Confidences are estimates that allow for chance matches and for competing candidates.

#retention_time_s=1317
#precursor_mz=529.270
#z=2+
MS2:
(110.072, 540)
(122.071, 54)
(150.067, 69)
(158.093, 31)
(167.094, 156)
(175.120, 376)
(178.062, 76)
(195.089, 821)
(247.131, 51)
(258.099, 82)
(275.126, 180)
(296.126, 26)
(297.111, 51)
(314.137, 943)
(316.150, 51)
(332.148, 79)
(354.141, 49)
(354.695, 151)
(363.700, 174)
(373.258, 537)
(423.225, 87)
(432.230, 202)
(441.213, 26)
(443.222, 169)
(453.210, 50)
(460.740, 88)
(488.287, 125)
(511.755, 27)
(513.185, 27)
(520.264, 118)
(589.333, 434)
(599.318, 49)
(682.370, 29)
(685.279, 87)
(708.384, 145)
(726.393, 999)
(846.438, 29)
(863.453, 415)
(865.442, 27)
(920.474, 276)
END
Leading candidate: HGHHTDVVR (99%)
Mods: none; Monoisotopic mass: 1056.5213 Da; Intensity explained: 91%; Cleavages seen: 7 of 8; Protein: Armadillo repeat-containing protein 6 (ARMC6, Q6NXE6); Organism: Homo sapiens; Observed mass: 1056.525 Da; Order not shown by the fragments: none
Ions assigned:
110.072	H immonium
158.093	y1-17
167.094	a2
175.120	y1
195.089	b2
247.131	internal HH-28
275.126	internal HH
314.137	b3-18
316.150	internal TDV
332.148	b3
354.141	internal HTD
354.695	y6-18^2+
363.700	y6^2+
373.258	y3
423.225	y7-18^2+
432.230	y7^2+
453.210	internal HTDV
460.740	y8^2+
488.287	y4
520.264	parent-18^2+
589.333	y5
685.279	b6
708.384	y6-18
726.393	y6
863.453	y7
920.474	y8

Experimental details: Derived from Homo sapiens. Precursor fragmentation: HCD.